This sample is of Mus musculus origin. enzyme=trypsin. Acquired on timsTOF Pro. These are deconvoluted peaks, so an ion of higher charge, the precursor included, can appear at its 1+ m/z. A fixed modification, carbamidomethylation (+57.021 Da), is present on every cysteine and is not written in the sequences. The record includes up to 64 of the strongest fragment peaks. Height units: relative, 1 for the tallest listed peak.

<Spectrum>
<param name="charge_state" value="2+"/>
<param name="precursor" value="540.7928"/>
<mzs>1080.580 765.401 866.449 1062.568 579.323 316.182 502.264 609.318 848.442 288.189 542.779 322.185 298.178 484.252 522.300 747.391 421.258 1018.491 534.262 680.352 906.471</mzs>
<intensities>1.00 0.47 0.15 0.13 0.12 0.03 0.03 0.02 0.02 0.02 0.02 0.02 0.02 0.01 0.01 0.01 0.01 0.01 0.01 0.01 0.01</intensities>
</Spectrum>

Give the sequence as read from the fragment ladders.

Taking the precursor at m/z 540.7928 with its charge of 2+, we get a neutral mass of 1079.571 Da.

y ions: C-terminus first, starting mass water plus a proton (19.018):
y2 322.185: +303.167 = a gap, perhaps F + R
y3 421.258: +99.073 = V
y4 522.300: +101.042 = T
y5 579.323: +57.023 = G
y6 765.401: +186.078 = W
y7 866.449: +101.048 = T
Interval from the last y ion to the full peptide (MH+): 214.13 = a gap, perhaps L/I + T

From the N-terminus, the b series, with one proton (1.007) as its origin:
b ion 316.182: +315.175 = an unassigned stretch
b ion 502.264: +186.082 = W
b ion 906.471: +404.207 = an unassigned stretch
From the last b ion up to MH+ less water: 156.10 = R

The complement of y 322.185 lies 147.07 from b 906.471: F

These singly charged ions give only part of the sequence: <gap 214.13>TWGTVFR.

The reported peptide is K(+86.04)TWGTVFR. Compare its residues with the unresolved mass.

K(+86.04) accounts for the 214.13 gap (calc. 214.132).
The peptide's calculated mass is 1079.576 Da.

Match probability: 90%
Matched peaks: 288.189 a2; 298.178 b2-18; 316.182 b2; 322.185 y2; 421.258 y3; 484.252 b3-18; 502.264 b3; 522.300 y4; 579.323 y5; 747.391 y6-18; 765.401 y6; 848.442 y7-18; 866.449 y7; 906.471 b7; 1080.580 precursor